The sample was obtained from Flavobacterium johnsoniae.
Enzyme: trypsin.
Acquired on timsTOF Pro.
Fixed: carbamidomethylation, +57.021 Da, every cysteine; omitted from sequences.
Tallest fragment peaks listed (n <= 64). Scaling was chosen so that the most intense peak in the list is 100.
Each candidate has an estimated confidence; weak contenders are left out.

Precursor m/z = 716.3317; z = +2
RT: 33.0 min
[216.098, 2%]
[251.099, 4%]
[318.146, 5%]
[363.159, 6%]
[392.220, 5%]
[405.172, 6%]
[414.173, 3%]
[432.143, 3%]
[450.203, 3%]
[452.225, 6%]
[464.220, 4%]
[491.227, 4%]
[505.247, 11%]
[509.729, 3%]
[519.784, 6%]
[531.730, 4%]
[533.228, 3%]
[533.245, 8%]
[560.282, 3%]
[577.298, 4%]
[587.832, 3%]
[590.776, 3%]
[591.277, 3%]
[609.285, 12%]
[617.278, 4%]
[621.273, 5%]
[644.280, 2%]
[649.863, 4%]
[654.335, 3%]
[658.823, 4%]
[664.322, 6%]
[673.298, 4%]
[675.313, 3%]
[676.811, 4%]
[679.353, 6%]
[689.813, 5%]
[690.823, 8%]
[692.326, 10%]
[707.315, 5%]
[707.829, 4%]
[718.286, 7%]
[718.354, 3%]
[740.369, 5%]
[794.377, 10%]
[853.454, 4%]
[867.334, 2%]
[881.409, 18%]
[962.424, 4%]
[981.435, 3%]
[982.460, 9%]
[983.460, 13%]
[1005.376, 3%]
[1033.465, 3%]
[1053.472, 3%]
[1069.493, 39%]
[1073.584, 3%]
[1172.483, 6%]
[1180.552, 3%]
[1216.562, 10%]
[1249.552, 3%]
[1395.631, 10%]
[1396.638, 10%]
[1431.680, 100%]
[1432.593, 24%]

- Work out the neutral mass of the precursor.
  By the relation M = (m/z − 1.00728) × 2, M is 1430.649 Da.

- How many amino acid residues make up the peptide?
  Residues: 12.

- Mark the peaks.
  452.225 [y3]; 679.353 [y5]; 794.377 [y6]; 881.409 [y7]; 982.460 [y8]; 1069.493 [y9]; 1216.562 [y10]; 216.098 [b2]; 450.203 [b4]; 962.424 [b9-H2O]

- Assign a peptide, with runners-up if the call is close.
  TNFSTSDNINYR 0.99

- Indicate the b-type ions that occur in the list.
  b2 and b4.

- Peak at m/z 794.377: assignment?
  The peak at m/z 794.377 is the ion y6, which here means the last 6 residues (DNINYR), charge 1+.

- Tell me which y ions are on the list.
  y3, y5, y6, y7, y8, y9 and y10.

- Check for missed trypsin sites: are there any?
  There are none.